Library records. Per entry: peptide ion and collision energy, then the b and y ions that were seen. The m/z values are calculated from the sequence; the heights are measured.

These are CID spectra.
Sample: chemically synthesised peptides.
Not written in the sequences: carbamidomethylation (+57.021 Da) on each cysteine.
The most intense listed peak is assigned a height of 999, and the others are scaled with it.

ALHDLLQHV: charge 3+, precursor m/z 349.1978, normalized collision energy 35
118.086 23 y1
128.076 1 y2++
161.597 2 b3++
185.128 34 b2
192.106 29 y3++
219.111 221 b4++
248.648 317 y4++
255.145 96 y2
275.653 133 b5++
305.190 125 y5++
322.187 35 b3
332.195 361 b6++
362.703 8 y6++
383.204 999 y3
396.224 11 b7++
431.233 337 y7++
437.214 282 b4
464.754 288 b8++
487.775 625 y8++
496.288 378 y4
550.298 453 b5
609.372 79 y5
663.382 23 b6
724.399 11 y6
791.441 9 b7

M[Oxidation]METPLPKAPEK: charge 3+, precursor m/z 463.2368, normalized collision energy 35
147.113 23 y1
187.108 25 y3++
276.155 20 y2
279.083 154 b2
286.674 1 y5++
335.200 182 y6++
373.208 25 y3
408.126 114 b3
440.269 146 y8++
444.245 51 y4
472.733 16 b8++
490.792 519 y9++
508.251 15 b9++
509.173 48 b4
555.314 999 y10++
556.778 71 b10++
572.340 17 y5
606.226 43 b5
620.834 198 y11++
621.299 299 b11++
669.393 169 y6
719.310 55 b6
782.477 3 y7
879.530 21 y8
980.578 2 y9
1015.495 5 b9

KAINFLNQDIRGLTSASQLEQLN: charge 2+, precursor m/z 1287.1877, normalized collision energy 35
374.203 10 y3
427.266 29 b4
503.246 22 y4
574.335 55 b5
616.330 57 y5
657.370 28 b11++
687.419 145 b6
742.423 19 b13++
744.389 58 y6
765.418 16 y14++
801.462 111 b7
831.421 66 y7
836.462 10 b15++
871.981 33 b16++
902.458 38 y8
915.497 97 b17++
929.520 105 b8
979.526 63 b18++
989.490 57 y9
1000.524 49 y18++
1044.547 999 b9
1090.537 84 y10
1157.631 352 b10
1187.622 43 y21++
1203.622 157 y11
1260.643 96 y12

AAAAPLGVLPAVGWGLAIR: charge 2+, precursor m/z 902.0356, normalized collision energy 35
285.156 21 b4
288.203 7 y2
359.240 18 y3
382.208 6 b5
472.324 10 y4
495.293 49 b6
520.306 2 y10++
529.346 49 y5
552.314 50 b7
576.848 4 y11++
651.382 226 b8
654.893 4 y13++
711.435 2 y14++
715.425 25 y6
759.961 999 y15++
764.466 557 b9
772.446 168 y7
795.480 155 y16++
830.998 24 y17++
861.519 11 b10
866.517 3 y18++
871.515 39 y8
932.556 24 b11
942.552 20 y9
1031.625 109 b12
1039.605 999 y10
1088.646 15 b13
1152.689 414 y11
1251.757 88 y12
1274.726 32 b14
1308.779 123 y13
1331.747 7 b15
1421.863 13 y14
1444.831 17 b16
1515.868 8 b17
1518.916 128 y15
1589.953 1 y16
1628.952 21 b18

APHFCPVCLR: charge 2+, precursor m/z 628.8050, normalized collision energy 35
288.203 14 y2
306.156 8 b3
307.131 1 b5++
322.681 1 y5++
405.192 2 b7++
448.234 6 y3
453.224 11 b4
476.231 7 y7++
485.207 3 b8++
544.760 999 y8++
547.302 13 y4
593.286 52 y9++
613.255 31 b5
644.355 43 y5
710.308 4 b6
804.385 79 y6
809.376 3 b7
951.454 54 y7
969.407 3 b8
1082.491 4 b9
1088.513 11 y8
1185.566 1 y9

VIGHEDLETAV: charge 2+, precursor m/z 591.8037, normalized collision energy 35
189.123 35 y2
213.160 8 b2
270.181 1 b3
290.171 54 y3
326.158 2 b6++
382.701 1 b7++
407.240 7 b4
419.214 28 y4
447.222 23 b8++
485.727 2 y9++
497.746 204 b9++
533.264 999 b10++
536.283 12 b5
542.269 11 y10++
647.325 3 y6
651.310 20 b6
764.394 86 b7
776.367 5 y7
893.436 272 b8
913.426 1 y8
970.448 34 y9
994.484 202 b9
1065.521 93 b10
1083.532 3 y10

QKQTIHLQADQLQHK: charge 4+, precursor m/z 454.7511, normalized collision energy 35
129.084 33 b2++
138.082 5 y3+++
142.589 4 y2++
147.113 77 y1
193.113 1 b3++
206.619 15 y3++
218.462 3 y5+++
243.637 7 b4++
246.142 6 b6+++
257.161 11 b2
263.161 94 y4++
284.172 139 y2
300.179 17 b5++
323.170 27 y8+++
326.522 15 b8+++
327.190 999 y5++
350.201 65 b9+++
360.865 99 y9+++
368.709 77 b6++
384.704 60 y6++
385.219 60 b3
388.544 49 b10+++
406.551 519 y10+++
412.230 362 y3
420.222 99 y7++
425.251 151 b7++
431.230 13 b11+++
444.246 133 y11+++
477.928 517 y12+++
484.251 96 y8++
486.267 10 b4
489.280 30 b8++
511.611 5 b13+++
520.615 224 y13+++
525.314 510 y4
540.793 507 y9++
557.297 480 b14+++
563.313 75 y14+++
582.312 844 b10++
599.351 4 b5
609.323 590 y10++
646.341 93 b11++
653.373 102 y5
665.865 21 y11++
702.883 35 b12++
716.389 16 y12++
736.410 4 b6
766.913 10 b13++
768.400 38 y6
780.418 16 y13++
835.442 1 b14++
839.437 35 y7
849.494 3 b7
967.496 10 y8
1080.580 1 y9

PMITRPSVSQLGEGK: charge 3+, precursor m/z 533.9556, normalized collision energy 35
167.092 4 y3++
195.603 4 y4++
204.134 35 y2
229.101 73 b2
252.145 5 y5++
300.170 12 b5++
316.174 10 y6++
333.177 12 y3
342.185 18 b3
390.198 48 y4
392.213 13 b7++
409.224 68 y8++
441.747 31 b8++
443.232 34 b4
452.740 18 y9++
485.263 39 b9++
501.267 59 y10++
503.282 53 y5
549.292 44 b10++
579.317 50 y11++
599.333 37 b5
605.834 14 b11++
629.841 219 y12++
631.341 57 y6
634.345 32 b12++
686.383 999 y13++
696.386 8 b6
698.866 63 b13++
727.377 56 b14++
751.903 439 y14++
783.418 5 b7
817.441 7 y8
882.487 19 b8
904.473 4 y9
969.519 8 b9
1001.526 19 y10
1097.577 5 b10
1157.627 1 y11
1267.683 1 b12

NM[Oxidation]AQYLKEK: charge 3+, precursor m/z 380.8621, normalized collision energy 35
147.113 55 y1
202.629 6 y3++
259.171 14 y4++
262.086 170 b2
276.155 24 y2
333.123 43 b3
340.703 52 y5++
404.732 271 y6++
433.215 24 b7++
440.250 999 y7++
461.181 25 b4
497.737 88 b8++
513.768 205 y8++
517.334 24 y4
624.245 12 b5
680.398 21 y5
737.329 7 b6
865.424 4 b7

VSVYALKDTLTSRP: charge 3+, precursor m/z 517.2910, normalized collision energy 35
180.106 1 y3++
187.108 80 b2
230.629 41 y4++
272.172 22 y2
286.176 25 b3
287.171 33 y5++
337.695 7 y6++
359.204 180 y3
381.231 15 b7++
395.209 5 y7++
438.745 26 b8++
449.239 174 b4
459.256 68 y8++
460.251 999 y4
489.269 216 b9++
515.798 2 y9++
520.277 1 b5
545.811 519 b10++
551.317 203 y10++
573.336 101 y5
596.335 119 b11++
632.848 404 y11++
633.361 408 b6
639.851 18 b12++
674.383 74 y6
682.383 364 y12++
717.901 482 b13++
725.899 240 y13++
761.456 19 b7
789.410 41 y7
876.483 26 b8
917.505 1 y8
977.530 93 b9
1090.614 21 b10

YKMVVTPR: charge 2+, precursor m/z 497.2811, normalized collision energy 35
175.119 12 y1
272.172 26 y2
286.182 1 y5++
292.166 323 b2
311.175 2 b5++
351.702 2 y6++
373.219 108 y3
410.225 2 b7++
415.749 100 y7++
423.206 144 b3
472.288 250 y4
522.274 113 b4
571.356 299 y5
621.343 69 b5
702.397 999 y6
722.391 24 b6
819.443 10 b7
830.492 3 y7

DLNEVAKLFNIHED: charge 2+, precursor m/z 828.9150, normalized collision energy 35
263.087 18 y2
343.161 167 b3
400.146 630 y3
442.248 8 b8++
444.217 30 y7++
472.204 160 b4
508.264 72 y8++
513.230 144 y4
571.272 191 b5
593.317 48 y10++
627.273 425 y5
629.346 72 b11++
642.309 216 b6
657.838 59 y11++
697.875 651 b12++
714.859 270 y12++
762.396 980 b13++
770.404 109 b7
771.402 999 y13++
774.342 587 y6
883.488 429 b8
887.426 518 y7
1015.521 488 y8
1030.557 433 b9
1086.558 945 y9
1144.600 190 b10
1185.626 340 y10
1257.684 861 b11
1314.669 69 y11
1394.743 45 b12
1428.712 17 y12
1541.796 1 y13

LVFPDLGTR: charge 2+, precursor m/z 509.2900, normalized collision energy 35
175.119 1 y1
213.160 242 b2
276.167 3 y2
329.680 15 y6++
333.188 15 y3
360.228 208 b3
403.214 999 y7++
446.272 21 y4
452.748 5 y8++
457.281 3 b4
561.299 13 y5
572.308 10 b5
658.352 628 y6
685.392 13 b6
742.413 3 b7
805.420 785 y7
843.461 3 b8
904.489 12 y8